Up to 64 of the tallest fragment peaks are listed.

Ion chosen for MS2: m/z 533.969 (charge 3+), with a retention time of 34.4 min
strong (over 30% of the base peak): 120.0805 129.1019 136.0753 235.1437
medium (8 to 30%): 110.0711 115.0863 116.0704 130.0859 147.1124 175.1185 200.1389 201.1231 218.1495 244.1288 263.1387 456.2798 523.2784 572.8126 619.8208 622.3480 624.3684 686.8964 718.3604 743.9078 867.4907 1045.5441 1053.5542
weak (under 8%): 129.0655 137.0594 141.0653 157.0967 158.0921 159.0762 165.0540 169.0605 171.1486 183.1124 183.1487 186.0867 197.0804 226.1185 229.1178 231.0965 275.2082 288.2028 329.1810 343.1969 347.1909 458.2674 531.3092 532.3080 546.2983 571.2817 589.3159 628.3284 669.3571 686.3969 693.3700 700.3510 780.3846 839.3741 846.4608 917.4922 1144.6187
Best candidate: LDKVVGAAKEEIEAK (0.99)
Modified residues: none
Chemical formula: C70H122N18O24
Theoretical neutral mass: 1598.8879 Da
Explained intensity: 46%
Backbone bonds with an ion: 12 of 14
Peak annotations: 129.1019 -> y1-H2O, 130.0859 -> y1-NH3, 147.1124 -> y1, 200.1389 -> y2-H2O, 201.1231 -> a2, 218.1495 -> y2, 229.1178 -> b2, 329.1810 -> y3-H2O, 343.1969 -> int. DKV, 347.1909 -> y3, 456.2798 -> b4, 523.2784 -> y10²⁺, 572.8126 -> y11²⁺, 589.3159 -> y5, 622.3480 -> y12²⁺, 686.3969 -> y13²⁺, 686.8964 -> y13²⁺ M+1, 700.3510 -> y6-H2O, 718.3604 -> y6, 743.9078 -> y14²⁺, 846.4608 -> y7, 917.4922 -> y8, 1045.5441 -> y10, 1144.6187 -> y11

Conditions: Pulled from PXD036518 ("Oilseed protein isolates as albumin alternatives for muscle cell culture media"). Recorded for this sample: organism: Brassica napus; material: rapeseed protein isolate; extract: alkaline extraction, acid precipitation, soluble at pH 7.2, ultrafiltration 3 kDa. Proteolytic enzyme: trypsin. Instrument and fragmentation method: Orbitrap Exploris 480, HCD.